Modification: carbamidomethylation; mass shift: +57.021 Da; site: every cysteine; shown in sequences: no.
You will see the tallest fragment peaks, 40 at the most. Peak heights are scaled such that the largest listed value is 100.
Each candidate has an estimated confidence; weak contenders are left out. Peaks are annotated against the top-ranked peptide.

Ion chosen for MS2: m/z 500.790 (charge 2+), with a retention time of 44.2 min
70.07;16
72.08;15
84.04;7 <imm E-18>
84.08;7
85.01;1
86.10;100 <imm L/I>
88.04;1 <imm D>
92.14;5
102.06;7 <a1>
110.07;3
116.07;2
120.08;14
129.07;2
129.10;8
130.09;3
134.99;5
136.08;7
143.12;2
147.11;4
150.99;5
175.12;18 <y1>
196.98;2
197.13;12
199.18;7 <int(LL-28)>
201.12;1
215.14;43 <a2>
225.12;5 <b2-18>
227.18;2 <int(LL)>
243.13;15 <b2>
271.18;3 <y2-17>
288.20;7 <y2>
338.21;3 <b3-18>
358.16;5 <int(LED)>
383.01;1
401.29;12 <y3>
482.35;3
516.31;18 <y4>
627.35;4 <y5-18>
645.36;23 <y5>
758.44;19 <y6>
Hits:
1. ELLEDILR | 0.99
Theoretical neutral mass: 999.5601 Da | Intensity explained: 72% | Bond coverage: 6 of 7 | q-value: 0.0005 | Protein match: Bacteriocin-type signal sequence (bglB_1, C7GCP7) | Organism: Roseburia intestinalis | Precursor neutral mass: 999.565 Da | Order taken from the database: E1-L2

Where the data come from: The biological source of the sample is Roseburia intestinalis L1-82. Sample conditions: strain: L1-82; genome: PRJNA30005; medium: YCFA with 0.5% acetylated galactoglucomannan; time: mid-exponential phase. The peptides come from proteins digested with trypsin. The spectra come from Q Exactive, and fragmentation was by HCD.